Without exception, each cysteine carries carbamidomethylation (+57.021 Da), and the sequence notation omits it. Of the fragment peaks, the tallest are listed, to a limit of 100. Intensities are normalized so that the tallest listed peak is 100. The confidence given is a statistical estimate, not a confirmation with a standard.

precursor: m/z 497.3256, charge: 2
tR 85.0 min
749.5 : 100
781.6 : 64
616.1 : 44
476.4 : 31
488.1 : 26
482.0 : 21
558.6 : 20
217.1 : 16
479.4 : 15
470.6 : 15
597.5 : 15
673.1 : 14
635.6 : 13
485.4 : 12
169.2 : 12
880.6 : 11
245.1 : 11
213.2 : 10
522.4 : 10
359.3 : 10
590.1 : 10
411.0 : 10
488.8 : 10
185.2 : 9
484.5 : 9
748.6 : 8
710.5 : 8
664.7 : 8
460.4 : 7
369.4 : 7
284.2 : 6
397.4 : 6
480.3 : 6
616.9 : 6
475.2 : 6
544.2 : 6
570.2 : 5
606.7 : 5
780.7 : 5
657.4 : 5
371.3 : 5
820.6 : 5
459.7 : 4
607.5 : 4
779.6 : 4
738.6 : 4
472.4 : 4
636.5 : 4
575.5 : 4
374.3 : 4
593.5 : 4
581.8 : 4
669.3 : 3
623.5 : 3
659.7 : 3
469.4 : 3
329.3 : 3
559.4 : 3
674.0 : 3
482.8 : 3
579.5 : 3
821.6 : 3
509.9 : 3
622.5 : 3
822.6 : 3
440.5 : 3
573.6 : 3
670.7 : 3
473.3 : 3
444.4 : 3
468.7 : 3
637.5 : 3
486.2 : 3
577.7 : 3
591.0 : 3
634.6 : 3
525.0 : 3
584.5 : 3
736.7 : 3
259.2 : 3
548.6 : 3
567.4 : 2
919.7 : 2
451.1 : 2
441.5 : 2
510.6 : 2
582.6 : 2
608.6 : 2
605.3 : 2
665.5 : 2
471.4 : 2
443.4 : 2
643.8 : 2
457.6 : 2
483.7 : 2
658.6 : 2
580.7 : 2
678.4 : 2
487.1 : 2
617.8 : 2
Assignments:
m/z 185.2: a2
m/z 213.2: b2
m/z 284.2: b3
m/z 371.3: y3
m/z 397.4: b4
m/z 484.5: y4
m/z 510.6: b5
m/z 579.5: y5-H2O
m/z 597.5: y5
m/z 623.5: b6
m/z 710.5: y6
m/z 738.6: b7
m/z 781.6: y7
m/z 880.6: y8
Hits:
#1 IVAILLDTK(+8) [confident]
Modified residues: a heavy SILAC label on K9
Formula: C40[13C]6H84N8[15N]2O13
Precursor error: +0.5 ppm
Share of listed intensity explained: 20%
Precursor neutral mass: 992.637 Da
Order not shown by the fragments: T8-K9

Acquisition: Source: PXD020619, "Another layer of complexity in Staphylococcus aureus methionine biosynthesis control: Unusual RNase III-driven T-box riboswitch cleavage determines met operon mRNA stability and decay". Derived from Staphylococcus aureus subsp. aureus str. Newman. The peptides come from proteins digested with trypsin. Peptides were fragmented with CID. MS2 resolution: low (0.5 m/z tolerance).